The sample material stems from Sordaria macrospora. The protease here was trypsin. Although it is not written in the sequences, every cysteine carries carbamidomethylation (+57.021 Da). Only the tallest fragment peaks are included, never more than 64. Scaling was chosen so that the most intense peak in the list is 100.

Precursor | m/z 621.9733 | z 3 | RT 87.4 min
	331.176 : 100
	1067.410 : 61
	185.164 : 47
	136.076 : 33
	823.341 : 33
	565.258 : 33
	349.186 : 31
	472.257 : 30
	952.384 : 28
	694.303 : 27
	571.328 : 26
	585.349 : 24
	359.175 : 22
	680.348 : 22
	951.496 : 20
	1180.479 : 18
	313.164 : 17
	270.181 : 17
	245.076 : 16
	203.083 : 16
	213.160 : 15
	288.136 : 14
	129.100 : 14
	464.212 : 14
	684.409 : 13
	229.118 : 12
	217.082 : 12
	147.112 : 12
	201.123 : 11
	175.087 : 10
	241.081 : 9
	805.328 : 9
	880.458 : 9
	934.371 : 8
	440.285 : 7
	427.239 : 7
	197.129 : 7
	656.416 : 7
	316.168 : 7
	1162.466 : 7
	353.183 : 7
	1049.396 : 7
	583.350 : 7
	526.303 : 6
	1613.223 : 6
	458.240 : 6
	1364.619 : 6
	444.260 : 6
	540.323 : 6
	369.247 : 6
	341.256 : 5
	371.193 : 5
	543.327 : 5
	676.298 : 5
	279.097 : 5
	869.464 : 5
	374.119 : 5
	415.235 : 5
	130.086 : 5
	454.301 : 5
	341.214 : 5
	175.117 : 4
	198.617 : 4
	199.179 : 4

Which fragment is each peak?
130.086,y1-NH3
147.112,y1
185.164,a2
201.123,int LD-CO
203.083,int MA
213.160,b2
217.082,int TD
229.118,int LD
245.076,int DE
270.181,b3
288.136,int GVM
316.168,int MAL
331.176,y2-H2O
341.256,a4
349.186,y2
359.175,int GVMA
369.247,b4
374.119,int DEE
415.235,int VMAL
464.212,y3
543.327,a6
565.258,y4
571.328,b6
656.416,a7
676.298,y5-H2O
684.409,b7
694.303,y5
805.328,y6-H2O
823.341,y6
934.371,y7-H2O
952.384,y7
1049.396,y8-H2O
1067.410,y8
1364.619,y11

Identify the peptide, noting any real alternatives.
- VLGVMALLDEEETDW[Oxidation]K (prob. 90%)

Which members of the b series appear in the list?
b2, b3, b4, b6 and b7.

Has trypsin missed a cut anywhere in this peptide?
Zero missed sites.